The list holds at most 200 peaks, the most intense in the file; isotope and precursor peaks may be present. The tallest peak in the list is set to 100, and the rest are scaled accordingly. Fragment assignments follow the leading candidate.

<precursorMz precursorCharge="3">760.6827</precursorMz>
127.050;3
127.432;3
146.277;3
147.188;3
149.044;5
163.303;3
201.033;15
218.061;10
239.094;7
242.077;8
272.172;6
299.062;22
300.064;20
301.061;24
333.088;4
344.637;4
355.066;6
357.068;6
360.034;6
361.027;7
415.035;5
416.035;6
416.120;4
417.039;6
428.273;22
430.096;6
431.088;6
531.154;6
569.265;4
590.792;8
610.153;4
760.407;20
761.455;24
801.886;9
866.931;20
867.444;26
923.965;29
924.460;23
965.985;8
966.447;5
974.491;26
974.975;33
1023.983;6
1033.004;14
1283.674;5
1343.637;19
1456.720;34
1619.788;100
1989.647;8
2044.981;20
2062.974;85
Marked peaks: y12 = 1619.788 | y16 = 2062.974 | y11 = 1456.720 | y14²⁺ = 923.965 | y15²⁺ = 974.491 | y14²⁺ M+1 = 924.460 | y3 = 428.273 | y13²⁺ = 866.931 | y16-H2O = 2044.981 | y10 = 1343.637 | b2 = 218.061 | y12-NH3²⁺ = 801.886 | y9²⁺ = 590.792 | y15-NH3²⁺ = 965.985 | y2 = 272.172 | b5-NH3 = 531.154 | b4-H2O = 416.120 | b3 = 333.088
Proposed sequence: GC[+57.0215]DTNLYLYHEELEDRPR
Confidence in the match: 99%
Other contenders: -
Mods: carbamidomethylation on C2
Formula: C97H146N28O34S
Calculated mass: 2279.0277 Da
Mass error: -0.6 ppm
Bonds covered: 10 of 17
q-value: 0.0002
Organism: Trichoplusia ni
Observed mass: 2279.026 Da
Order not shown by the fragments: G1-C2, H10-D15, P17-R18

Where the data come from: Organisms in this study: Spodoptera frugiperda and Trichoplusia ni. Conditions of this sample: strain: High Five; material: cells; extract: tryptic peptides, high pH reversed-phase prefractionated; method: MaxQuant Andromeda peak list, HCD FTMS. The proteins underwent trypsin digestion. Where isotope peaks gave a fragment's charge, it was converted to its singly charged m/z.